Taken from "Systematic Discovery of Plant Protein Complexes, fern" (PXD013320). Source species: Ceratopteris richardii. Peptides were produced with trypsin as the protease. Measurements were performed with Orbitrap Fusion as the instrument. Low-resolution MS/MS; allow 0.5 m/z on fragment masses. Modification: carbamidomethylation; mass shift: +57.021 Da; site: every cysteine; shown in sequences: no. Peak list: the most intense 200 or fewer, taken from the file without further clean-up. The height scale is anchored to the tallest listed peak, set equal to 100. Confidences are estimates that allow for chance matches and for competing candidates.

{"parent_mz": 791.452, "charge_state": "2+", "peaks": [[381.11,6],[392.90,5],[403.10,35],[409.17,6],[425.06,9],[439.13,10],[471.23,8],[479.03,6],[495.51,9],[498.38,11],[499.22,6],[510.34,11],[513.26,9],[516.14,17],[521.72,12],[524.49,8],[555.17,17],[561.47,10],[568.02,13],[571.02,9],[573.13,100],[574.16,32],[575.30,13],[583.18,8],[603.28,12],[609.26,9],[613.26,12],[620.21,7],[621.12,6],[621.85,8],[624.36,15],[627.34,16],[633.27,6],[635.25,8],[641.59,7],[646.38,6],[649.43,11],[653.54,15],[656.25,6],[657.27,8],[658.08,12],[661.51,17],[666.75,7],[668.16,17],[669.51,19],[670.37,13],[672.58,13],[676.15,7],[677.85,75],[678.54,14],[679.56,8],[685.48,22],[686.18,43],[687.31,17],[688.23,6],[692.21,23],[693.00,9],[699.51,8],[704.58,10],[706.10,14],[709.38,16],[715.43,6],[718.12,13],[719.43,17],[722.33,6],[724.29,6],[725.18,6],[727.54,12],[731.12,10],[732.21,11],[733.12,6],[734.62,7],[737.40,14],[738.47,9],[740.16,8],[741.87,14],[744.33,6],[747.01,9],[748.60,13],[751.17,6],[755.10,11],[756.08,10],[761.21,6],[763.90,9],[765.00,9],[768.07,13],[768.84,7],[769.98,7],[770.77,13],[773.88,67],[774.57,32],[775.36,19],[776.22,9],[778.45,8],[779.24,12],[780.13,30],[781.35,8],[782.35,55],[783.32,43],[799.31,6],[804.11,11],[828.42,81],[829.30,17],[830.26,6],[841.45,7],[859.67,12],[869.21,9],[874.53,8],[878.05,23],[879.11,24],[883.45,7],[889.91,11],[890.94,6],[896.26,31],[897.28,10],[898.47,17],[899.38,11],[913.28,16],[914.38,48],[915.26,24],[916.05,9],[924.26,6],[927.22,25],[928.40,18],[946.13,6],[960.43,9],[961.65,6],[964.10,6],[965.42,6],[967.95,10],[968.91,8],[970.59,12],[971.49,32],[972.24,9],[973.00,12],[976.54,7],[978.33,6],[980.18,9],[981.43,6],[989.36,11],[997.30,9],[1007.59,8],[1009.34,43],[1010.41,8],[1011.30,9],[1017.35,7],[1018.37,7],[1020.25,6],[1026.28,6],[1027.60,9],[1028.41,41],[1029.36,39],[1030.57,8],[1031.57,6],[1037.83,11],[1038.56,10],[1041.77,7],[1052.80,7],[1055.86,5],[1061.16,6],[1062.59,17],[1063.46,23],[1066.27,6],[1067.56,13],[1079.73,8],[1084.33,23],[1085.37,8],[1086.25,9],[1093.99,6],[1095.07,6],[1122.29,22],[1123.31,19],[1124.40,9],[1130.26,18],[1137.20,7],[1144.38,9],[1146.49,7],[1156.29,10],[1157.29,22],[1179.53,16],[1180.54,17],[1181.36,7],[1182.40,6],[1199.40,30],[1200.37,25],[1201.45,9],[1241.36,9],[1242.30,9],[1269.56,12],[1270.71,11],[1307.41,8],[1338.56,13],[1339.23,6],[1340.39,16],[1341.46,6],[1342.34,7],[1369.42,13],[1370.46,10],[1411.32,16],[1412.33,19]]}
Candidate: VLGIDGIDLIGINNR 99%
Modified residues: none
Intensity explained: 22%
Bond coverage: 10 of 14
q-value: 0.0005
Protein's organism: Ceratopteris richardii
Precursor neutral mass: 1580.889 Da
Residues whose order the peaks leave open: V1-L2, G3-I4, N13-R15
Interpreted peaks: 403.10 y3 | 516.14 y4 | 555.17 b6 | 573.13 y5 | 574.16 y5 M+1 | 668.16 b7 or y6-H2O | 686.18 y6 | 687.31 y6 M+1 | 782.35 p-H2O++ | 799.31 y7 | 896.26 b9 | 897.28 b9 M+1 | 914.38 y8 | 915.26 y8 M+1 | 1009.34 b10 | 1010.41 b10 M+1 | 1084.33 y10 | 1085.37 y10 M+1 | 1179.53 b12 | 1199.40 y11 | 1200.37 y11 M+1 | 1369.42 y13 | 1370.46 y13 M+1